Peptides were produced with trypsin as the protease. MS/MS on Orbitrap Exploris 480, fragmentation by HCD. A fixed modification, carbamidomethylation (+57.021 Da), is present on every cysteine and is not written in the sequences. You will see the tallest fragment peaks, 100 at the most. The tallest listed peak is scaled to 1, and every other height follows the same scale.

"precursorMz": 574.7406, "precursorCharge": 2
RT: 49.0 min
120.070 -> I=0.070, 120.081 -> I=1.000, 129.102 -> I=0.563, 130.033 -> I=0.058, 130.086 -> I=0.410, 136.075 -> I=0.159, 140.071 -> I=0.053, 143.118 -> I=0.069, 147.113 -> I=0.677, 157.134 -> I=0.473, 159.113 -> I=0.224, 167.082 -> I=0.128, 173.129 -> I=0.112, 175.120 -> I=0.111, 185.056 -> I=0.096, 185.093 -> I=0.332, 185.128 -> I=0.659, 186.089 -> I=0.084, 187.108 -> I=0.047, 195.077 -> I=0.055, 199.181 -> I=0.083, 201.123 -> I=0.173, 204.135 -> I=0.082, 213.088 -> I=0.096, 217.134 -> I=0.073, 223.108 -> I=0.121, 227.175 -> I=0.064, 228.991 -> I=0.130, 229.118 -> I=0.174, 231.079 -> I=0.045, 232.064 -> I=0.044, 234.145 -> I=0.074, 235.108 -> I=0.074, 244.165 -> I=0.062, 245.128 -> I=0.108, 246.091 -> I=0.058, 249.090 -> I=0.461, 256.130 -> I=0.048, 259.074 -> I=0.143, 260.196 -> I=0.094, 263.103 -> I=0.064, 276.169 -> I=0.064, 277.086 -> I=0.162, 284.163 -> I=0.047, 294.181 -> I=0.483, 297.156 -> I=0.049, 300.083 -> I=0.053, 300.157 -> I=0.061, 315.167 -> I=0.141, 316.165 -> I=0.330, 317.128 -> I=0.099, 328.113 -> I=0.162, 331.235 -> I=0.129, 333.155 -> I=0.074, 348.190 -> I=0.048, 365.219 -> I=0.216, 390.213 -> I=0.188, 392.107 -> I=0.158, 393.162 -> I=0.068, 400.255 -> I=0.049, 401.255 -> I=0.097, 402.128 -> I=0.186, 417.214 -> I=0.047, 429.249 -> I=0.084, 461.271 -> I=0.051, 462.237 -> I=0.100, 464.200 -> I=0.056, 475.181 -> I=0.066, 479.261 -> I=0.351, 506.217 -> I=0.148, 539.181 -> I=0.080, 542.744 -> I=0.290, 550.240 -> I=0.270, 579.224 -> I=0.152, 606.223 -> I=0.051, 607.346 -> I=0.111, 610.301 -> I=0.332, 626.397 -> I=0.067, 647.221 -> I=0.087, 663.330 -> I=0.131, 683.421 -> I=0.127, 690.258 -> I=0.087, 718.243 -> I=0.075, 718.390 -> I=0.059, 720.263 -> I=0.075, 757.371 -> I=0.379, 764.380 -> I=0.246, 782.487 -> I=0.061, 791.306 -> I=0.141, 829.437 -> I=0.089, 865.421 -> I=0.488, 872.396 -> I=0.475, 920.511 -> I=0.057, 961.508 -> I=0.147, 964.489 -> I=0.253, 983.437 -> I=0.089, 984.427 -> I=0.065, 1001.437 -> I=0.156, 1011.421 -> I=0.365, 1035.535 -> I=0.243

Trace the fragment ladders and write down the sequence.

Precursor: m/z 574.7406; charge: 2+; neutral mass: 1147.467 Da.

y ions: C-terminus first, starting mass water plus a proton (19.018):
y1 147.113: +128.095 = K
y2 294.181: +147.068 = F
y3 365.219: +71.038 = A
y4 479.261: +114.042 = N
y5 610.301: +131.040 = M
y6 757.371: +147.070 = F
y7 872.396: +115.025 = D
y8 1001.437: +129.041 = E
From the last y ion to the intact peptide (MH+): 147.04 = M(+15.99)

b ions: N-terminus first, starting mass one proton (1.007):
b2 277.086: +276.079 = possibly E + M(+15.99)
b3 392.107: +115.021 = D
b4 539.181: +147.074 = F

M(+15.99)EDFMNAFK, calculated mass 1147.468 Da, is the peptide that was matched.

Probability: 0.99
Explained peaks: 120.08 = Imm-F, 129.10 = y1-H2O, 130.09 = y1-NH3, 147.11 = y1, 213.09 = b2-CH4SO, 249.09 = a2, 259.07 = b2-H2O, 276.17 = y2-H2O, 277.09 = b2, 294.18 = y2, 317.13 = int(MNA), 328.11 = b3-CH4SO, 333.16 = int(NAF), 348.19 = y3-NH3, 365.22 = y3, 392.11 = b3, 393.16 = int(FMN), 462.24 = y4-NH3, 464.20 = int(FMNA), 475.18 = b4-CH4SO, 479.26 = y4, 539.18 = b4, 542.74 = prec-CH4SO^2, 606.22 = b5-CH4SO, 610.30 = y5, 720.26 = b6-CH4SO, 757.37 = y6, 791.31 = b7-CH4SO, 872.40 = y7, 983.44 = y8-H2O, 1001.44 = y8
Another precursor seems to contribute: SKGVGEASLIVGPAAIVR (3+), giving 175.12 = y1, 429.25 = b5, 626.40 = y6, 683.42 = y7, 782.49 = y8, 829.44 = b9